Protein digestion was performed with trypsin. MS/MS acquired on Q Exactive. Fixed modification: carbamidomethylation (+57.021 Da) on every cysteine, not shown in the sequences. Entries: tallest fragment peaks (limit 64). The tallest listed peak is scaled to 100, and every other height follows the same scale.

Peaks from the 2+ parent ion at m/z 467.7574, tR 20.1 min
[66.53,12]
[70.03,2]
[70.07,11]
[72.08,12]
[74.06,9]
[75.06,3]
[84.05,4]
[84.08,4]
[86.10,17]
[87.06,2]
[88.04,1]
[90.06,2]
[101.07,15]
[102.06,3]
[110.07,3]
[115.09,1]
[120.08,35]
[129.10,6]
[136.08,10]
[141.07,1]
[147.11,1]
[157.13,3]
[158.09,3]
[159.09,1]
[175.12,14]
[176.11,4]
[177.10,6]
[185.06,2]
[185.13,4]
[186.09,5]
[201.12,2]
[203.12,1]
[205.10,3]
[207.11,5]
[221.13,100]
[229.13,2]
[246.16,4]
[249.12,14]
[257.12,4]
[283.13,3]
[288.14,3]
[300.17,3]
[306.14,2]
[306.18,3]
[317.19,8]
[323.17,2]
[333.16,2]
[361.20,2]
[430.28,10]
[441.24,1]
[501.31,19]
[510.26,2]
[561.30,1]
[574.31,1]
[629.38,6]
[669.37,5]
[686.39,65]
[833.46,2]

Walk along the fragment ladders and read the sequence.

Taking the precursor at m/z 467.7574 with its charge of 2+, we get a neutral mass of 933.500 Da.

y fragments, read from the C-terminus, starting with one water and one proton (19.018):
y1 175.12: +156.10 = R
y2 246.16: +71.04 = A
y3 317.19: +71.03 = A
y4 430.28: +113.09 = L/I
y5 501.31: +71.03 = A
y6 629.38: +128.07 = Q
y7 686.39: +57.01 = G
y8 833.46: +147.07 = F
Delta mass, final y ion to intact peptide (MH+): 101.05 = T

b series read N-terminus first; origin at a proton (1.007):
b2 249.12: +248.11 = a gap (could be F + T, in either order)
b3 306.14: +57.02 = G

Result: TFGQALAAR, 933.503 Da (calculated). These steps cannot tell L from I.

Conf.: 99%
Ion assignments: 74.06 [a1] | 84.05 [Q-NH3 immonium] | 86.10 [L/I immonium] | 101.07 [Q immonium] | 120.08 [F immonium] | 157.13 [int AL-CO] | 158.09 [y1-NH3] | 175.12 [y1] | 177.10 [int FG-CO] | 185.13 [int AL] | 186.09 [int GQ] | 205.10 [int FG] | 221.13 [a2] | 229.13 [y2-NH3] | 246.16 [y2] | 249.12 [b2] | 257.12 [int GQA] | 288.14 [b3-H2O] | 300.17 [y3-NH3] | 306.14 [b3] | 317.19 [y3] | 333.16 [int FGQ] | 430.28 [y4] | 501.31 [y5] | 629.38 [y6] | 669.37 [y7-NH3] | 686.39 [y7] | 833.46 [y8]